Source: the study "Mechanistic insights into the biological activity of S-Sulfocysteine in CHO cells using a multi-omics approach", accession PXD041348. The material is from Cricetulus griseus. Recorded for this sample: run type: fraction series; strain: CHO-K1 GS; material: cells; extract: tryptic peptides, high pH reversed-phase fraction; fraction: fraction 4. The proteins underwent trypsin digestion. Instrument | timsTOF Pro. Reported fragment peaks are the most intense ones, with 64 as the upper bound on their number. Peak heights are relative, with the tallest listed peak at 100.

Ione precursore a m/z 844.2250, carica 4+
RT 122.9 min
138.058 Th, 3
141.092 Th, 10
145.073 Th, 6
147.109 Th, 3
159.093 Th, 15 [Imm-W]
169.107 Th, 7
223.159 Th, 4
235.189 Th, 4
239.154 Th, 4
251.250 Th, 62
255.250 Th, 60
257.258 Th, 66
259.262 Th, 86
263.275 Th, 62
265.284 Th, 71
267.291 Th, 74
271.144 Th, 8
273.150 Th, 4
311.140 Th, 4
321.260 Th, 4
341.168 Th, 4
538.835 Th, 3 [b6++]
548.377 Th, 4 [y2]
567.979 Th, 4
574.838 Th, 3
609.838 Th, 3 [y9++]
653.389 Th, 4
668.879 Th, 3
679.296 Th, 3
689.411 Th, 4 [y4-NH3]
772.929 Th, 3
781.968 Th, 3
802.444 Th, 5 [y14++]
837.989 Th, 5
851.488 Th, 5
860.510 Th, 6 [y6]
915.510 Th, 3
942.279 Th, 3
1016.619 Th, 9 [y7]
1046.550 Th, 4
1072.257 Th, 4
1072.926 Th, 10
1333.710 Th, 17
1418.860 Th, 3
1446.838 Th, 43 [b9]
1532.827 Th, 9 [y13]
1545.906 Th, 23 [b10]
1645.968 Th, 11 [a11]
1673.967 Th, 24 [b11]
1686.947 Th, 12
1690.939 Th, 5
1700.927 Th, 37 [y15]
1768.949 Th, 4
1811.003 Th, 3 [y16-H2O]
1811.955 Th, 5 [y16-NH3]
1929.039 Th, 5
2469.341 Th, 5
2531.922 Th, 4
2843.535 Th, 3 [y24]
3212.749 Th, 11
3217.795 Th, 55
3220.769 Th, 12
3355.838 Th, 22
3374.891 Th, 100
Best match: [+304.2071]-LIRPEYAWIVQPASGAVSDRPGASPK[+304.2071], probability 90%
Intensity explained: 19%